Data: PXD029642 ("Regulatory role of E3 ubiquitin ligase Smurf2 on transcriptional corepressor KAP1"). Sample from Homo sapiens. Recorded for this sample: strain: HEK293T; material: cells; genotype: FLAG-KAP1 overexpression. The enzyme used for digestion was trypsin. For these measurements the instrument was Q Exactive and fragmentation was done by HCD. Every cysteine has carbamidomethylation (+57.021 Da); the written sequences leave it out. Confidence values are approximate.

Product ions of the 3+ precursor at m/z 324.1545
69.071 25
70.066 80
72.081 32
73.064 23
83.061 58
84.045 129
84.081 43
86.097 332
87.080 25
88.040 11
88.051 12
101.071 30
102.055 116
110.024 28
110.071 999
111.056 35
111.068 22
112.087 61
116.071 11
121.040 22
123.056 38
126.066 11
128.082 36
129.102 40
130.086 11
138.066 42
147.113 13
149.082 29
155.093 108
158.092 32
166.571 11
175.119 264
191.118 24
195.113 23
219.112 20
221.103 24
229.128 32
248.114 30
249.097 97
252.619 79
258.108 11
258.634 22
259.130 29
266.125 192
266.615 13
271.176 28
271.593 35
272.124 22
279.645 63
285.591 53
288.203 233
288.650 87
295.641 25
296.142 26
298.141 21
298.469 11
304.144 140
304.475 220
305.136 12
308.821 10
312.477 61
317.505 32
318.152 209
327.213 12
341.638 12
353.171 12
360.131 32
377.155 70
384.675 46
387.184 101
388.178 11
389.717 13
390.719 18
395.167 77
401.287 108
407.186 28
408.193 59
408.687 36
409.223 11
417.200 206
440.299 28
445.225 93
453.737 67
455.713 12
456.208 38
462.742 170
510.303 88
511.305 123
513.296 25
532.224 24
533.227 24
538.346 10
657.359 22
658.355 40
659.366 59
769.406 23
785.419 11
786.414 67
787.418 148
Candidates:
- HQEHILR and a calcium ion in place of two protons (+37.947 Da), position not fixed by the fragments, very likely, 90%
Protein's organism: Homo sapiens
Annotation:
m/z 84.045: imm. Q-NH3
m/z 86.097: imm. L/I
m/z 101.071: imm. Q
m/z 110.071: imm. H
m/z 112.087: imm. R-NH3
m/z 158.092: y1-NH3+
m/z 175.119: y1+
m/z 248.114: b2-H2O+
m/z 249.097: b2-NH3+
m/z 266.125: b2+
m/z 271.176: y2-NH3+
m/z 285.591: b4++
m/z 288.203: y2+
m/z 318.152: prec-H2O+++
m/z 353.171: y5++
m/z 401.287: y3+
m/z 408.193: y6-H2O++
m/z 408.687: y6-NH3++
m/z 417.200: y6++
m/z 538.346: y4+